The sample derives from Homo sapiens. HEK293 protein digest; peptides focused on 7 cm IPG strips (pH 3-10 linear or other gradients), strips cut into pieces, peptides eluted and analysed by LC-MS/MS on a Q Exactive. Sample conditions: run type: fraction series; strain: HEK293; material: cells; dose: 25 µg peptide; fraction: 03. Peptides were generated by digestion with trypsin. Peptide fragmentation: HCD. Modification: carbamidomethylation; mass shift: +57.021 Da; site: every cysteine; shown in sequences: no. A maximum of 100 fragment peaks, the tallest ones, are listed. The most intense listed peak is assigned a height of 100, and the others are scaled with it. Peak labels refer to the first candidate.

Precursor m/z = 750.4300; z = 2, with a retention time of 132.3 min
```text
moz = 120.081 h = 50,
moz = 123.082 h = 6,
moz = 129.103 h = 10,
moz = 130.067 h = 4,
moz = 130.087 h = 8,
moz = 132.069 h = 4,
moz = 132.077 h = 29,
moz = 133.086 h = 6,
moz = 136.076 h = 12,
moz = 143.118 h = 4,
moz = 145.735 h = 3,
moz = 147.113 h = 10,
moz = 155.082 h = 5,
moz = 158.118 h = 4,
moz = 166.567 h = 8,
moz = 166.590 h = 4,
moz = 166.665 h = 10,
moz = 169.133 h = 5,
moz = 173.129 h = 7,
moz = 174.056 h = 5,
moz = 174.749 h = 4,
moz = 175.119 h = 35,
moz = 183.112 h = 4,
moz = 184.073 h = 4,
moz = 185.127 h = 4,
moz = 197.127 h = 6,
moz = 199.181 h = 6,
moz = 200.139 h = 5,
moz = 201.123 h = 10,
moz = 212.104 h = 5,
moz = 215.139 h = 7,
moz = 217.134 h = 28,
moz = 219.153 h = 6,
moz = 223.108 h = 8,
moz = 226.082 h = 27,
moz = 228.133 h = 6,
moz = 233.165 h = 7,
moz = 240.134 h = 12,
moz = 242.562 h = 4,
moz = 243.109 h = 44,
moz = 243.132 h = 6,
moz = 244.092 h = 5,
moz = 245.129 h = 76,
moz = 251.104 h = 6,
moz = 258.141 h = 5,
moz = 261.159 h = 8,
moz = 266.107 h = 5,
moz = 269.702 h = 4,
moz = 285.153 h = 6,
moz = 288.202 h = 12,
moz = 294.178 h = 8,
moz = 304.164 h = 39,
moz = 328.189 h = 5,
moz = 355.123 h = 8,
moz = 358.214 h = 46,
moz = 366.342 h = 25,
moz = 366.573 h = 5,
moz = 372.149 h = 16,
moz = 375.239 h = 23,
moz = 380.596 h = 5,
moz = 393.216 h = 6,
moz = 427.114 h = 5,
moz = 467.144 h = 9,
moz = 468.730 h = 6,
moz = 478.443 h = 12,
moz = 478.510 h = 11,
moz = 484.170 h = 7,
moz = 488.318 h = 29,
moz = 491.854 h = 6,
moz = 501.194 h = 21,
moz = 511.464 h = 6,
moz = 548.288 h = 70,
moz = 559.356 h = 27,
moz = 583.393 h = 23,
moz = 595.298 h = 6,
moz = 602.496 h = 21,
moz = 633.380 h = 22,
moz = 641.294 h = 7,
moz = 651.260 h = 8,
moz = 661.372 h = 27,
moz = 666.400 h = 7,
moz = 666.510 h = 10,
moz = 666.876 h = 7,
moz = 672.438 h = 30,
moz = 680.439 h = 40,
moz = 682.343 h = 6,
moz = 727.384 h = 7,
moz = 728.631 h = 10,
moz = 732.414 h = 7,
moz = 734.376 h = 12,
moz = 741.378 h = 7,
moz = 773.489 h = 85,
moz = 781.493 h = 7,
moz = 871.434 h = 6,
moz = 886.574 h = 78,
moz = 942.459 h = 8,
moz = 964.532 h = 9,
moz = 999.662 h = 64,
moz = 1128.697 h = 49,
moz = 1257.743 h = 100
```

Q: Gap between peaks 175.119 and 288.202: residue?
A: A residue mass of 113.084, that of leucine or isoleucine (L/I), matches the observed gap of 113.083.

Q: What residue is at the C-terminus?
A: R (arginine).

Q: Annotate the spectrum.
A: y1 (175.119) | y2 (288.202) | y4 (488.318) | y5 (559.356) | y6 (672.438) | y7 (773.489) | y8 (886.574) | y9 (999.662) | y10 (1128.697) | y11 (1257.743) | b2 (243.109) | b3 (372.149) | b4 (501.194) | b2-NH3 (226.082) | b3-NH3 (355.123) | b4-NH3 (484.170)

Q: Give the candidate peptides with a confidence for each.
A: NQEQ(deam)LLTLASILR
Assignment confidence: 99%

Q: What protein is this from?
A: Heme-binding protein 2 (HEBP2, Q9Y5Z4), residues 151 to 163.

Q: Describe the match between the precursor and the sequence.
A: m/z calculated: 750.4250. Resulting error: +6.6 ppm.